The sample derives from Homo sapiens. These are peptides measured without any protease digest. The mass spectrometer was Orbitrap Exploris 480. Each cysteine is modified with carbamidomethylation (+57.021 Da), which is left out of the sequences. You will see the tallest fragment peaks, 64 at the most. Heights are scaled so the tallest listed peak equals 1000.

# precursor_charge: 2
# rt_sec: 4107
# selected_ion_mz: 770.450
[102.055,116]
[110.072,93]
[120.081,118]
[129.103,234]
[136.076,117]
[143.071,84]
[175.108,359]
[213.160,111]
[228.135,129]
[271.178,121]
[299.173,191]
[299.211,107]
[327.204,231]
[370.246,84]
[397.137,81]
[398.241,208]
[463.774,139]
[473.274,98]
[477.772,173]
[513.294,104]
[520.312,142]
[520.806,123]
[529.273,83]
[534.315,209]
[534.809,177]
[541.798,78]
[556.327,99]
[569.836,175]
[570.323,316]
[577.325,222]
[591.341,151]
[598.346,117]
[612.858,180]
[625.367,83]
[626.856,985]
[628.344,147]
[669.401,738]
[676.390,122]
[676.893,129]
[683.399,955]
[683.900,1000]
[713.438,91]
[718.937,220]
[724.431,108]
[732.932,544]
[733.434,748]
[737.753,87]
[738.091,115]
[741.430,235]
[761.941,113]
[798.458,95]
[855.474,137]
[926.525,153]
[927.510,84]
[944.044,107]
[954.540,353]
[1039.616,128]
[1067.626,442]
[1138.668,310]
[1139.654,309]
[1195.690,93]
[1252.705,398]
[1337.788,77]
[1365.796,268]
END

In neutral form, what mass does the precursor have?
Subtract 1.00728 from the m/z and multiply the result by 2: 1538.885 Da.

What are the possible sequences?
  DRKEVLGGVIAGGLVG (prob. 99%)

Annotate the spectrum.
immonium E	102.055
y2	175.108
internal VL	213.160
internal LGG	228.135
internal IAGG	299.173
y4-H2O	327.204
y6	473.274
b9 2+	477.772
b4	529.273
b10 2+	534.315
b11 2+	569.836
b12 2+	598.346
b13 2+	626.856
b5	628.344
b14 2+	683.399
b14 2+ iso1	683.900
a6	713.438
b15 2+	732.932
b15 2+ iso1	733.434
b6	741.430
precursor-NH3 2+	761.941
b7	798.458
b8	855.474
b9	954.540
b10	1067.626
b11	1138.668
b12	1195.690
b13	1252.705
a14	1337.788
b14	1365.796

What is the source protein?
Syndecan-1 (SDC1, P18827), residues 248 to 263.

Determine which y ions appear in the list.
y2 and y6.

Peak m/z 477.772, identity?
m/z 477.772 = b9 2+; the first 9 residues (DRKEVLGGV), charge 2+.

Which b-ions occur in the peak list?
b4, b5, b6, b7, b8, b9, b10, b11, b12, b13, b14 and b15.